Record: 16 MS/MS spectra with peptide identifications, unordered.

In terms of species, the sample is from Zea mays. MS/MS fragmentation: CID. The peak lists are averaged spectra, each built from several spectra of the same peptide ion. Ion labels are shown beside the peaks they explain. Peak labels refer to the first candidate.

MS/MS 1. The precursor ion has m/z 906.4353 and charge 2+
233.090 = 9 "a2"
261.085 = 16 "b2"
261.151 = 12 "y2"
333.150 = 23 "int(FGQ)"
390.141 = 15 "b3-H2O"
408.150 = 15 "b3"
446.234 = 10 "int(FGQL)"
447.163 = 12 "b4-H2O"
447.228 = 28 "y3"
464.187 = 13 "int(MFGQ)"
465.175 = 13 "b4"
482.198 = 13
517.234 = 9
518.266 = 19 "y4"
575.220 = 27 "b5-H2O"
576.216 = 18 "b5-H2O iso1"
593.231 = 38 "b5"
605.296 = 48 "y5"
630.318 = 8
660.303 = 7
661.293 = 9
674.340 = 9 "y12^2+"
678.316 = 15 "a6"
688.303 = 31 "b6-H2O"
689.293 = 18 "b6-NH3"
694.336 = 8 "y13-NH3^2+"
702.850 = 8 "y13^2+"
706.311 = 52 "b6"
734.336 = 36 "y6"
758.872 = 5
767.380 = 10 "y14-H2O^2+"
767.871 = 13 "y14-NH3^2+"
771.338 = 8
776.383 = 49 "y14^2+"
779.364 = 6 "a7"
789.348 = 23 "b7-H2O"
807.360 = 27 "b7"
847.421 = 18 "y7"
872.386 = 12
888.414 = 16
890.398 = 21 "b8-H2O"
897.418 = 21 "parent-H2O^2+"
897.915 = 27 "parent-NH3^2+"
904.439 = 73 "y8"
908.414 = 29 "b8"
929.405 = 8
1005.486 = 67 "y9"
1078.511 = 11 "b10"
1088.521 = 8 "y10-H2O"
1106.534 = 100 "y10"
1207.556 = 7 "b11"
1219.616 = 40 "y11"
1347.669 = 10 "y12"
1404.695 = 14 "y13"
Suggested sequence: EMFGQLTTGLESAWNK (confidence 0.99)
PTMs: none

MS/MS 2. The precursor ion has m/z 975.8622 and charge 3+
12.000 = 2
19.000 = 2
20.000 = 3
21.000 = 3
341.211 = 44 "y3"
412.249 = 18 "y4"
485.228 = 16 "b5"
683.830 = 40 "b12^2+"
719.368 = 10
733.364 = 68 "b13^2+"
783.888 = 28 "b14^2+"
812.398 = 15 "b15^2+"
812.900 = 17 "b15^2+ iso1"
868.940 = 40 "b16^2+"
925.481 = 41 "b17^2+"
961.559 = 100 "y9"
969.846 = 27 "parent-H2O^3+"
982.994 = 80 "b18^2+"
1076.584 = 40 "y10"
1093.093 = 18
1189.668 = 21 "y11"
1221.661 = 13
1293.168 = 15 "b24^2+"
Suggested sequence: EGQAVEKPIYNHVTGLLDPPELIAPPK (confidence 0.90)
PTMs: none

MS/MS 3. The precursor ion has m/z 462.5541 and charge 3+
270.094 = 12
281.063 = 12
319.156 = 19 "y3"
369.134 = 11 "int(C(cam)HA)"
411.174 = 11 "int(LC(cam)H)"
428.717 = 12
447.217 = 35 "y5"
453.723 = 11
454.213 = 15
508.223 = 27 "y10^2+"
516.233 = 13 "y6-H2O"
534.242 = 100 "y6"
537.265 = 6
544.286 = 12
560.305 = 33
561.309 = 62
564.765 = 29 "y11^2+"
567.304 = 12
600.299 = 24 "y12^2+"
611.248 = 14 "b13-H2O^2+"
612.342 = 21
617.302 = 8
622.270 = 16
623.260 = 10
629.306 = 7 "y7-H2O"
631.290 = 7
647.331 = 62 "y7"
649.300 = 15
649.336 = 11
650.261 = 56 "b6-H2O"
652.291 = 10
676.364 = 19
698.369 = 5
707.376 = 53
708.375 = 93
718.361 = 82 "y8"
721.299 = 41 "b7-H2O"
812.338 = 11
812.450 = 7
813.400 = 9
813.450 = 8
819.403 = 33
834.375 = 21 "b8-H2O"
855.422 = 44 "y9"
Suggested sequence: EGALC(cam)HAISGADGK (confidence 0.99)
PTMs: carbamidomethylation on C5

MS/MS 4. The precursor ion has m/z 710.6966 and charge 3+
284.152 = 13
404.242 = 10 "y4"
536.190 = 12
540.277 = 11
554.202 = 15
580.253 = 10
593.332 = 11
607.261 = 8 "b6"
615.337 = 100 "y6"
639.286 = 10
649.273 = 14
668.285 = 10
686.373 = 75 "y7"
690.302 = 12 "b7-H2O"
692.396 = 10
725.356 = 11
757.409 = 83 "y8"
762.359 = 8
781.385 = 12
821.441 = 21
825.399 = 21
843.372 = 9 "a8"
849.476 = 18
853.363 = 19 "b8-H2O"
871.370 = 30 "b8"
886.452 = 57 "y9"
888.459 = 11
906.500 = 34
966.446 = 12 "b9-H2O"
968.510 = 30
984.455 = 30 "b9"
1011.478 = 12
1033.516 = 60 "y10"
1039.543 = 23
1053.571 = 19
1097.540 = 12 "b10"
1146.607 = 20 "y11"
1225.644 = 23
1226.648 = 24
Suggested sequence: GFLSSDTYIIFEAAPNSGIK (confidence 0.90)
PTMs: none

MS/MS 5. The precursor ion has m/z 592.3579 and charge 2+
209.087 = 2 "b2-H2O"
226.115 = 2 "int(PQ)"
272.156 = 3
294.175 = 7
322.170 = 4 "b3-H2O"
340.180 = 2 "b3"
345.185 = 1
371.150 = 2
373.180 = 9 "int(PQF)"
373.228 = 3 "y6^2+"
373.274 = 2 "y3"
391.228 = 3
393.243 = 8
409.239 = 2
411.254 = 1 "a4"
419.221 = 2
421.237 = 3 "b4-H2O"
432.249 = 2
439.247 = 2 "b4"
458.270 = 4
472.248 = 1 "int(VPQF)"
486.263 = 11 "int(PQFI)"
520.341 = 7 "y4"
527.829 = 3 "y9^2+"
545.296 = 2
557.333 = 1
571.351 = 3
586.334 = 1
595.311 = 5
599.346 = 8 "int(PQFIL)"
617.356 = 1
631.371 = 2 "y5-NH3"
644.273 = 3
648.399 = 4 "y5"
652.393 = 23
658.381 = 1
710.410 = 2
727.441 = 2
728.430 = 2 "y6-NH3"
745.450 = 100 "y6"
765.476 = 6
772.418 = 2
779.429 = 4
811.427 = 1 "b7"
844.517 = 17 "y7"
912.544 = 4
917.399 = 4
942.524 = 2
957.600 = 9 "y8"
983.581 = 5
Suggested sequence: EPIVPQFILK (confidence 0.99)
PTMs: none

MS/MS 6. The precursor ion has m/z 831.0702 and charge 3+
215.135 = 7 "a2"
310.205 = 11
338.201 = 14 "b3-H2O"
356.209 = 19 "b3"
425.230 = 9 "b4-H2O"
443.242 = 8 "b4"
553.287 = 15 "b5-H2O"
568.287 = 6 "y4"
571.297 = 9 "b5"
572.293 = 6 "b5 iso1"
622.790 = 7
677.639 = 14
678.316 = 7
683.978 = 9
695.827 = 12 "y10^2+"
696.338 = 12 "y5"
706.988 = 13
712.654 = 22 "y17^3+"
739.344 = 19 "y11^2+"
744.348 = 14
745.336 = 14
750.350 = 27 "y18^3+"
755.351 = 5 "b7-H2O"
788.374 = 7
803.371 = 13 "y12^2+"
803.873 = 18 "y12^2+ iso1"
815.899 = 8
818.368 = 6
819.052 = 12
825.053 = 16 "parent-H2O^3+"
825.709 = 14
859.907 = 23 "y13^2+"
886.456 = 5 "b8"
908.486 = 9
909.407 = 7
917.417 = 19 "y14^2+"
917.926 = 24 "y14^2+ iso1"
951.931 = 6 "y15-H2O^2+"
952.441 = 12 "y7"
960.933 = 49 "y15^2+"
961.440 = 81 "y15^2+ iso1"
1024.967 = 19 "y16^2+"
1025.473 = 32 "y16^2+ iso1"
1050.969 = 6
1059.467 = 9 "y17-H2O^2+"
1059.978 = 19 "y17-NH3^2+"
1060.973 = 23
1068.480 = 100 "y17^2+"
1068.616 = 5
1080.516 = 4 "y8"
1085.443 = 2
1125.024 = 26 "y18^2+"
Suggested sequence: ELISQSDLQSFYQQQQQQHR (confidence 0.99)
PTMs: none

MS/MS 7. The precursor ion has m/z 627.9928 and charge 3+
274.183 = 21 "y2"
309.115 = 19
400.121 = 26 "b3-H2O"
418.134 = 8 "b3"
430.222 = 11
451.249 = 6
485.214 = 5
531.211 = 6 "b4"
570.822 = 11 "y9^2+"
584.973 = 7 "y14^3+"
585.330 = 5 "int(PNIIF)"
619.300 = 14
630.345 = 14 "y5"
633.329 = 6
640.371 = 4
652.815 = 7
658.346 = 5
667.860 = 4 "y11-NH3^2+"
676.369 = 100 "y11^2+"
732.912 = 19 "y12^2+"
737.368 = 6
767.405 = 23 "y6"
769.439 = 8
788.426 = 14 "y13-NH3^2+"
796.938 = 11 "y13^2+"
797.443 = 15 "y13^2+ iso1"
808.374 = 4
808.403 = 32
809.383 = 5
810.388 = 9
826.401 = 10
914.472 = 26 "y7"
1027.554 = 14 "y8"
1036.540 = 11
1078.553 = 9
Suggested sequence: EC(cam)QLPNIIFHQLDVR (confidence 0.99)
PTMs: carbamidomethylation on C2

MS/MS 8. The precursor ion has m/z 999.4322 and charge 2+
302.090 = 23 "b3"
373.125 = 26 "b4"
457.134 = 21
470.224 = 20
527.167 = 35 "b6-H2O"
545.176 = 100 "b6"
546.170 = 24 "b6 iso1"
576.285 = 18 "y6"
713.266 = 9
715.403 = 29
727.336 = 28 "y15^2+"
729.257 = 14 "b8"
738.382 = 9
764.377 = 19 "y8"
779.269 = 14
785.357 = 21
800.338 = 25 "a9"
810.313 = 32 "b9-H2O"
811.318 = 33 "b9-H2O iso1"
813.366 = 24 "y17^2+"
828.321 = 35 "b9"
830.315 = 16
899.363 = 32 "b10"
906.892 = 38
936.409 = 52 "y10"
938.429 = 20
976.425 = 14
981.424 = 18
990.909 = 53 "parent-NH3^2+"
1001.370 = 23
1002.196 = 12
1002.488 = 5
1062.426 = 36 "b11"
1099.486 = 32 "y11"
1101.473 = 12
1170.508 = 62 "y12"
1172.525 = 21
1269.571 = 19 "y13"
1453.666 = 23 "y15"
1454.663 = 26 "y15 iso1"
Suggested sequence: GEDAGDPSVAYGDSTTGSSPK (confidence 0.90)
PTMs: none

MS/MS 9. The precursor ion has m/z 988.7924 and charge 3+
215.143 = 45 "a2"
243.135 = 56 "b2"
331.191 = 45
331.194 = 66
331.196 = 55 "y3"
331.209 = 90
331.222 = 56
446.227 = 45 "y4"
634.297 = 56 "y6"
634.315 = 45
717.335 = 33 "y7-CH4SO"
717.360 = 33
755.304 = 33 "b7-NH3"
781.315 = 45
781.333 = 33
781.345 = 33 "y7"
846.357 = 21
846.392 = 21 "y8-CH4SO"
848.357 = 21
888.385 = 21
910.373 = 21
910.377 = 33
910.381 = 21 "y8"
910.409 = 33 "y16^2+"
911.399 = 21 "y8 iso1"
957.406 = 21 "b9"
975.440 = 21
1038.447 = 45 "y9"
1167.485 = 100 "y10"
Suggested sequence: ELEANQSGQTSLESPLLEQEM(ox)STDPSK (confidence 0.90)
PTMs: oxidation on M21

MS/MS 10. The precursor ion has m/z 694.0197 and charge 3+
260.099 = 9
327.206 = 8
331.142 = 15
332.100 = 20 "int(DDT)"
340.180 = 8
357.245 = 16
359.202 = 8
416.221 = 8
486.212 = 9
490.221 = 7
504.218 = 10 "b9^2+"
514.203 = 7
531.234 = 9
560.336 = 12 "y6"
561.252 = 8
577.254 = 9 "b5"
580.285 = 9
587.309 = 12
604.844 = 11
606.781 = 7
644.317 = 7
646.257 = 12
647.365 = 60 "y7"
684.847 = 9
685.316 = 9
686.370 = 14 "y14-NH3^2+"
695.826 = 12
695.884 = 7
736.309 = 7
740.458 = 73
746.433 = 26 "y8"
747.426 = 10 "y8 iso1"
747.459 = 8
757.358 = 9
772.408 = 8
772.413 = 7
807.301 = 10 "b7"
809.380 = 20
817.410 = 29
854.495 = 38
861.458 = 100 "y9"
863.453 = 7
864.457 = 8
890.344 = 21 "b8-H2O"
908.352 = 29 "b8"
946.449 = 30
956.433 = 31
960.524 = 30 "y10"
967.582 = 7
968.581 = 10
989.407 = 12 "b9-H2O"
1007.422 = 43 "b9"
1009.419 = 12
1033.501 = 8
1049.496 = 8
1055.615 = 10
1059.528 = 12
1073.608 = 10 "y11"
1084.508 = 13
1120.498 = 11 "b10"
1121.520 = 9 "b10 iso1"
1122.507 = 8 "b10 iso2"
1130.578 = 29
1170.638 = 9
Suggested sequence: GDFKEDDTVLVDVSSAAIAK (confidence 0.90)
PTMs: none

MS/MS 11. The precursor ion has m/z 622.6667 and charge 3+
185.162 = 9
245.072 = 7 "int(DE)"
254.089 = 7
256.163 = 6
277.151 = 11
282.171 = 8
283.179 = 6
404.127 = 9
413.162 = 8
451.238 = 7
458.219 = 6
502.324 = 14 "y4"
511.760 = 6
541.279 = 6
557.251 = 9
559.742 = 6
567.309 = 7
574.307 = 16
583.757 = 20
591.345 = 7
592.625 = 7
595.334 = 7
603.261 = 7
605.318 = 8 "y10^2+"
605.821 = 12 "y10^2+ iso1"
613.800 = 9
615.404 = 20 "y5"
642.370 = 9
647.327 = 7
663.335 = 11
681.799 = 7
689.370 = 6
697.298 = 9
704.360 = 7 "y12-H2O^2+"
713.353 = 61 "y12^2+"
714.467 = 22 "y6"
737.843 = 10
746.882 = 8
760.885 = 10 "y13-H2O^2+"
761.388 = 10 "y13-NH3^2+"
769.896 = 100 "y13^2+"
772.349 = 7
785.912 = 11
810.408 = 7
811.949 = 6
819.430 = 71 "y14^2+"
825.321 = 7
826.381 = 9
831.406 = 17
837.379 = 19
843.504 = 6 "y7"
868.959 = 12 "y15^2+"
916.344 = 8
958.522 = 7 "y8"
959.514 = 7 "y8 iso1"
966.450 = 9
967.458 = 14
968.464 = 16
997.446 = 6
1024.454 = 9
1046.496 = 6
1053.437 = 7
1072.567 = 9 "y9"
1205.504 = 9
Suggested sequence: EVVLTDHNDEVLEIIK (confidence 0.99)
PTMs: none

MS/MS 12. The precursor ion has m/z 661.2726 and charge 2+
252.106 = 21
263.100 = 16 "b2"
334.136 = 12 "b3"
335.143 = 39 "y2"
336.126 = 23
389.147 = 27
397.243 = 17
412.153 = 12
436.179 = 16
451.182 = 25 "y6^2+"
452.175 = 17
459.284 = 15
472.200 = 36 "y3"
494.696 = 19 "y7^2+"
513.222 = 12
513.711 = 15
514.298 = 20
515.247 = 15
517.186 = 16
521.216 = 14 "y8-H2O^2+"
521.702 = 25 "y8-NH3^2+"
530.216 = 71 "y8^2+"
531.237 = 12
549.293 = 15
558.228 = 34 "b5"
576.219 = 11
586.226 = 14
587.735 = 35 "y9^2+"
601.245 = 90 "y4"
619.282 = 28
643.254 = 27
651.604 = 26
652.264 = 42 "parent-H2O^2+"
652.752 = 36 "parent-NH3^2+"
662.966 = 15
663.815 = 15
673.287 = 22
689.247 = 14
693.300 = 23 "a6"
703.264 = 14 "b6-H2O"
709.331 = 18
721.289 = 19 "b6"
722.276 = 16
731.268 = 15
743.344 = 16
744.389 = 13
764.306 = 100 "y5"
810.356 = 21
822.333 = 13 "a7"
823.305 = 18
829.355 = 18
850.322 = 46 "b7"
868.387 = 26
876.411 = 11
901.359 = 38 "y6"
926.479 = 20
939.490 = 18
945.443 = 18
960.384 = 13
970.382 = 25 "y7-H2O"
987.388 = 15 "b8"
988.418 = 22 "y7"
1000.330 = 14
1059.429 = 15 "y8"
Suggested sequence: FDASHYEHC(cam)R (confidence 0.99)
PTMs: carbamidomethylation on C9

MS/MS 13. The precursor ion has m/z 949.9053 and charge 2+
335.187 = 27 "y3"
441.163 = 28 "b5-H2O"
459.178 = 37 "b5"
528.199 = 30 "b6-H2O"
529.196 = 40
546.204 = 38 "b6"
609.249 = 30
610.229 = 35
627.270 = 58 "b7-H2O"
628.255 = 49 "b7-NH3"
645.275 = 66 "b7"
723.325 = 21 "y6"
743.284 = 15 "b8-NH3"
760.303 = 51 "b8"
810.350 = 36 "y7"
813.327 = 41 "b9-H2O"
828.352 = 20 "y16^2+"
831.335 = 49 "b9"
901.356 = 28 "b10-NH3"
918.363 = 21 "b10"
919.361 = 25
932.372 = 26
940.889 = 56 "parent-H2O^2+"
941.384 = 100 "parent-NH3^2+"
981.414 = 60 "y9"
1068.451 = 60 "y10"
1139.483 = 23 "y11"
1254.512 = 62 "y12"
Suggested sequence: GGENTSVDASGNSC(cam)DLSTK (confidence 0.99)
PTMs: carbamidomethylation on C14

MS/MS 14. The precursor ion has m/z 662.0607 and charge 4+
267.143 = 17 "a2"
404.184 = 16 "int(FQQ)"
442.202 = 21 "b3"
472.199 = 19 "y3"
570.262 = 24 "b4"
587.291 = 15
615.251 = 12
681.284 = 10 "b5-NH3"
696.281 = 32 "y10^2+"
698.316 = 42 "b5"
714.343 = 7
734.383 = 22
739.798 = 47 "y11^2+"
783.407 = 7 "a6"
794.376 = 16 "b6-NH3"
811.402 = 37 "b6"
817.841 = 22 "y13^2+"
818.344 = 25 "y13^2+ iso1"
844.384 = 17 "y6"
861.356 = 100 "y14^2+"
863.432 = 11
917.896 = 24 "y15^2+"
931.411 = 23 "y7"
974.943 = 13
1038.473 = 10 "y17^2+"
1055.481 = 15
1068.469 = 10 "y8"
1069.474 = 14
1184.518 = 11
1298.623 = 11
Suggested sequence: FFFQQLISGVSYC(cam)HSMQIC(cam)HR (confidence 0.99)
PTMs: carbamidomethylation on C13 and carbamidomethylation on C19

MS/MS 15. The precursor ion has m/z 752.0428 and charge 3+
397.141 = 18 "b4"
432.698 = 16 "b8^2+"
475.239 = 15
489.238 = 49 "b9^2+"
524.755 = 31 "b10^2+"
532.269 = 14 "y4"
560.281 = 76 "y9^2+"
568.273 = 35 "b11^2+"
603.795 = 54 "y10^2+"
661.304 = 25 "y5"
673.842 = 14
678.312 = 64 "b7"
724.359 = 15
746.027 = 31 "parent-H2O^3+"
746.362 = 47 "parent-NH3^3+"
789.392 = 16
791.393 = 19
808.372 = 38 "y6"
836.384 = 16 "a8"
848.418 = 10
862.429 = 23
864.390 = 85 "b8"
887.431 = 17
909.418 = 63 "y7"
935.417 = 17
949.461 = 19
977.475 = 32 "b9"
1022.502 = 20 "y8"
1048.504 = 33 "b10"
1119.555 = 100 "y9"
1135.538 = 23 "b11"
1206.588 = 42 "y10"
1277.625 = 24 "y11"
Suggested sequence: GSHDPALWLASPLTFEELDR (confidence 0.99)
PTMs: none

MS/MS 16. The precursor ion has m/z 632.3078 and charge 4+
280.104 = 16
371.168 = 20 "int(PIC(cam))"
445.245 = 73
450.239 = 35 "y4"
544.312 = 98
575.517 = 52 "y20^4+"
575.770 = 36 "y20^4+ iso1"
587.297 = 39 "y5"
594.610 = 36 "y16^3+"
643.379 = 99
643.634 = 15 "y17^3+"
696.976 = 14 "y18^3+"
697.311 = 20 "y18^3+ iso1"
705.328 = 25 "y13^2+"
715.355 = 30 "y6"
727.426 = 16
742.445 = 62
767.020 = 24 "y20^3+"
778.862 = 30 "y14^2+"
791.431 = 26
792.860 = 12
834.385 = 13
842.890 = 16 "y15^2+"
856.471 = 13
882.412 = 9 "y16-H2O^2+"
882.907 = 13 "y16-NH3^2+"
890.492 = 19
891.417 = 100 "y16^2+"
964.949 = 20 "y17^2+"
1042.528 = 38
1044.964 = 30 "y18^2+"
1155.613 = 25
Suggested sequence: GGIPIC(cam)FPQFGSHGNLEQHGFAR (confidence 0.90)
PTMs: carbamidomethylation on C6